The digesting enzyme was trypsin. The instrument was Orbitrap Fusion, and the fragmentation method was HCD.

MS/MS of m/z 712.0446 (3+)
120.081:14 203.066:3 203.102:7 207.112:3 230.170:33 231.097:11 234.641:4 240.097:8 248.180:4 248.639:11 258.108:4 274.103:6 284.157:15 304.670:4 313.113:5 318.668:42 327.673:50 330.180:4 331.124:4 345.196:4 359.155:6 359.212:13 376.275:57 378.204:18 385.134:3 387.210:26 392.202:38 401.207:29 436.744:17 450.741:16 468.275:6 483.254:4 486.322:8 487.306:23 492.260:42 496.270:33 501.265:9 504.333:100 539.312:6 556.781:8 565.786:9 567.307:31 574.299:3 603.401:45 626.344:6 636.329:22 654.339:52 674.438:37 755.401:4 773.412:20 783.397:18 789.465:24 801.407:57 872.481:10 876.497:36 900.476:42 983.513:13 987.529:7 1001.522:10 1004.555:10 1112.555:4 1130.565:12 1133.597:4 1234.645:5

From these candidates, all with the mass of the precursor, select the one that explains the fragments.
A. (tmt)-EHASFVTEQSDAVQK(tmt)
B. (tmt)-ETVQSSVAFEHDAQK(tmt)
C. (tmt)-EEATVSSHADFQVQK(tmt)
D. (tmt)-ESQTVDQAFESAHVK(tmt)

(tmt)-EHASFVTEQSDAVQK(tmt) (A). Matching the b and y ions to the spectrum gives 24 for A, 3 for B, 4 for C and 3 for D.

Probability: 99%
Assignments:
  504.333 y2
  376.275 y1
  801.407 b5
  654.339 b4
  327.673 b4(2+)
  603.401 y3
  492.260 b7-H2O(2+)
  900.476 b6
  318.668 b4-H2O(2+)
  392.202 b5-H2O(2+)
  674.438 y4
  876.497 y6
  230.170 cleaved tag
  496.270 b2
  567.307 b3
  401.207 b5(2+)
  789.465 y5
  487.306 y2-NH3
  636.329 b4-H2O
  773.412 a5
  783.397 b5-H2O
  450.741 b6(2+)
  284.157 b3(2+)
  120.081 imm F
  359.212 b1
  983.513 b7-H2O
  1130.565 b8
  231.097 int TE
  248.639 b2(2+)
  1004.555 y7
  872.481 a6
  1001.522 b7
  565.786 b8(2+)
  501.265 b7(2+)
  486.322 y2-H2O
  240.097 int EQ-H2O
  556.781 b8-H2O(2+)
  987.529 y7-NH3
  203.102 int TE-CO
  274.103 int SDA
  359.155 int TEQ
  626.344 a4
  468.275 a2
  539.312 a3
  313.113 int QSD-H2O
  1234.645 y9
  1112.555 b8-H2O
  1133.597 y8
  331.124 int QSD
  258.108 int EQ
  203.066 int SD